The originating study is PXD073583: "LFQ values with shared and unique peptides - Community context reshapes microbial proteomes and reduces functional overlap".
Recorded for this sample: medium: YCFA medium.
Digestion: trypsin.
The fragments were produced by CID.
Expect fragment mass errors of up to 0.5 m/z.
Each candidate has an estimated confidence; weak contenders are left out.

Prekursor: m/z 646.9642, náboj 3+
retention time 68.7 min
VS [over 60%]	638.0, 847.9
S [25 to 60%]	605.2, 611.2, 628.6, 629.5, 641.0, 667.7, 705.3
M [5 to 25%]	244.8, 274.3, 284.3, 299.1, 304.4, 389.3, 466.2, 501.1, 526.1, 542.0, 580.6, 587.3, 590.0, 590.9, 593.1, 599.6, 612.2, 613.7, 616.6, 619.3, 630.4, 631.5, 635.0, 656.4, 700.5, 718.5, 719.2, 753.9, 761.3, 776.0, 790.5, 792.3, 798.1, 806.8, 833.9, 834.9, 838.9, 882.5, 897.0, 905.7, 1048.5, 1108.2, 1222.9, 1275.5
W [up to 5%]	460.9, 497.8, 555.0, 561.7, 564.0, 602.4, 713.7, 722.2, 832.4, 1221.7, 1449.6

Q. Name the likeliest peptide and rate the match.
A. YYYEAAEM[Oxidation]ALIDTDVR
Match probability: 99%

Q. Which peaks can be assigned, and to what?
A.
274.3  y2+
389.3  y3+
605.2  y5+
718.5  y6+
590.0  y10++
806.8  y14++
619.3  b4+
761.3  b6+
1108.2  b9+
611.2  b10++
667.7  b11++
776.0  b13++
587.3  y5-H2O+
299.1  a2+
798.1  y14-H2O++ or y14-NH3++
641.0  parent-H2O+++

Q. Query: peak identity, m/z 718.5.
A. At m/z 718.5: y6+, corresponding to the last 6 residues (IDTDVR), charge 1+.